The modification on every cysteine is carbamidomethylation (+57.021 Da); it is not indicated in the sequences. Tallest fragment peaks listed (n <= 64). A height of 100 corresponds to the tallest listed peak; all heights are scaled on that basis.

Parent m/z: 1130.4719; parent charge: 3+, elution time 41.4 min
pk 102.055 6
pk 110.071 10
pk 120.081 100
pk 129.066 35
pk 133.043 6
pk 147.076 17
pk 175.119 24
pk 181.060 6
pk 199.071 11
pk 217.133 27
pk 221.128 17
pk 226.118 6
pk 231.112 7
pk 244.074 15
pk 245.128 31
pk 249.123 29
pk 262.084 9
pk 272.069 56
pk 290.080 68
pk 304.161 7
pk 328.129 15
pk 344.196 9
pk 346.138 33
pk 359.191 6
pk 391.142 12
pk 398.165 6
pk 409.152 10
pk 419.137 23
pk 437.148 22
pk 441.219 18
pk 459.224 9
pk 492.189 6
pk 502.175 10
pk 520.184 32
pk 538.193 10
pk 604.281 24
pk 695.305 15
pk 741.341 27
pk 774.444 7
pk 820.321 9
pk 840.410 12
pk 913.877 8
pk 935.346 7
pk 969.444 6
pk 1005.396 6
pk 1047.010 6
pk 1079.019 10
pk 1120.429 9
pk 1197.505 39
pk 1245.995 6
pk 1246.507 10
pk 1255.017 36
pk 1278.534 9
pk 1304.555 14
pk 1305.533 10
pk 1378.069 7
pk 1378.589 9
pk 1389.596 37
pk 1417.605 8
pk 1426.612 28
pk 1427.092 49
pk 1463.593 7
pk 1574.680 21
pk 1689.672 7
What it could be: {"ECFTPFVN[+0.9840]GSFFEHDGQPYCEVHYHER": 0.99}
PTMs: deamidation on N8 | Elemental formula: C152H201N39O47S2 | Precursor error: -1.2 ppm | Intensity explained: 72% | Cleavages seen: 17 of 26 | Protein match: Paxillin (PXN, P49023) | Residues: 504-530 | Species: Homo sapiens | Precursor neutral mass: 3388.394 Da
Fragment assignments: 175.119 -> y1 | 304.161 -> y2 | 441.219 -> y3 | 604.281 -> y4 | 741.341 -> y5 | 840.410 -> y6 | 969.444 -> y7 | 1389.596 -> y10 | 695.305 -> y10^2 | 1574.680 -> y12 | 913.877 -> y14^2 | 1197.505 -> y19^2 | 1255.017 -> y20^2 | 1304.555 -> y21^2 | 1378.069 -> y22^2 | 1426.612 -> y23^2 | 290.080 -> b2 | 437.148 -> b3 | 538.193 -> b4 | 1245.995 -> y20-18^2 | 1246.507 -> y20-17^2 | 272.069 -> b2-18 | 419.137 -> b3-18 | 520.184 -> b4-18 | 102.055 -> a1 | 262.084 -> a2 | 409.152 -> a3 | 217.133 -> internal PF-28 | 221.128 -> internal FT-28 | 226.118 -> internal QP | 231.112 -> internal FT-18 | 245.128 -> internal PF | 249.123 -> internal FT | 344.196 -> internal PFV | 398.165 -> internal DGQP | 459.224 -> internal PFVN[+0.9840] | 110.071 -> imm. H | 120.081 -> imm. F | 133.043 -> imm. C(cam)

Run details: This sample is of Homo sapiens origin. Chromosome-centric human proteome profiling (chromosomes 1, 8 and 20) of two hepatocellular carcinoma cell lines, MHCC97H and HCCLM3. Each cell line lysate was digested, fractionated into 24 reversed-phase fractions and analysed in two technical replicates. Sample conditions: run type: fraction series; strain: HCCLM3; material: cells; health: hepatocellular carcinoma; method: Q Exactive, data-dependent LC-MS/MS. Peptide fragmentation: HCD.